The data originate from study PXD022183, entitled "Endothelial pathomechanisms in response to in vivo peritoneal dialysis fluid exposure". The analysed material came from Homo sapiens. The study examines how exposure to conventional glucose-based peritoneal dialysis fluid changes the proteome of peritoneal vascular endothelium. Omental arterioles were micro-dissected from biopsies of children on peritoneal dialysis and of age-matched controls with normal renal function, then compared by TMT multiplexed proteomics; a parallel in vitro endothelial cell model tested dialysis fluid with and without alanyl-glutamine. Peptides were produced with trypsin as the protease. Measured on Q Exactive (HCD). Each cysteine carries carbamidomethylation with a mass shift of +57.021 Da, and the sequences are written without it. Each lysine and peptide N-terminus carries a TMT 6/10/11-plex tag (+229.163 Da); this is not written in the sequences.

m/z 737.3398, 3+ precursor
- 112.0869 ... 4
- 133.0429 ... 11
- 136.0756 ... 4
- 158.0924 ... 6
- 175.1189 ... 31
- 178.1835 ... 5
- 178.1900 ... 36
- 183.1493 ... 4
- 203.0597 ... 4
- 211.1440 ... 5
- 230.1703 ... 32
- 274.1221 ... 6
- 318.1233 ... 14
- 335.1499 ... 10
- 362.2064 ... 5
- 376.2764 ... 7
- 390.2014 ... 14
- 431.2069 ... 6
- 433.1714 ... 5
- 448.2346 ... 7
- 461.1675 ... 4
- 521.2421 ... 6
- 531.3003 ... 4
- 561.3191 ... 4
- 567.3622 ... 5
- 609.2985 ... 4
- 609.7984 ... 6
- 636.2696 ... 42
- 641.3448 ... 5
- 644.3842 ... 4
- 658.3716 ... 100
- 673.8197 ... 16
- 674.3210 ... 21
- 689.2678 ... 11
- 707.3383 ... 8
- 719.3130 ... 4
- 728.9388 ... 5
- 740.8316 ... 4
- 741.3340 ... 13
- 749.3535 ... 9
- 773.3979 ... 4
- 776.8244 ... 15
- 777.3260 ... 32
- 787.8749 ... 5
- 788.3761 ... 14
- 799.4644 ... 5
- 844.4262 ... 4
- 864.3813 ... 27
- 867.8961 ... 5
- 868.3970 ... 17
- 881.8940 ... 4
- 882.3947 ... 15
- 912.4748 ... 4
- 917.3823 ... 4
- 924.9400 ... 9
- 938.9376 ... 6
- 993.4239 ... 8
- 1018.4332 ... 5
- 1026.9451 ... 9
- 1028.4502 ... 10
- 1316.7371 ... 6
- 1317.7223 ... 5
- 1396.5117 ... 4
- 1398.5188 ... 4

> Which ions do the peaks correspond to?
175.12 (y(1)+); 335.15 (y(2)+); 448.23 (y(3)+); 561.32 (y(4)+); 658.37 (y(5)+); 773.40 (y(6)+); 609.30 (y(9)++); 673.82 (y(10)++); 787.87 (y(12)++); 390.20 (b(1)+); 521.24 (b(2)+); 636.27 (b(3)+); 749.35 (b(4)+); 864.38 (b(5)+); 993.42 (b(6)+); 719.31 (b(9)++); 776.82 (b(10)++); 881.89 (b(12)++); 158.09 (y(1)-NH3+); 318.12 (y(2)-NH3+); 431.21 (y(3)-NH3+); 641.34 (y(5)-NH3+); 912.47 (y(7)-NH3+); 362.21 (a(1)+); 183.15 (PL-CO internal); 211.14 (PL internal); 274.12 (LC internal); 112.09 (imm R-NH3); 133.04 (imm C(cam)); 230.17 (cleaved tag); 609.80 (y(9)++ isotope); 674.32 (y(10)++ isotope)

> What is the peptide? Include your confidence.
CMDIDECQRDPLLCR [99%]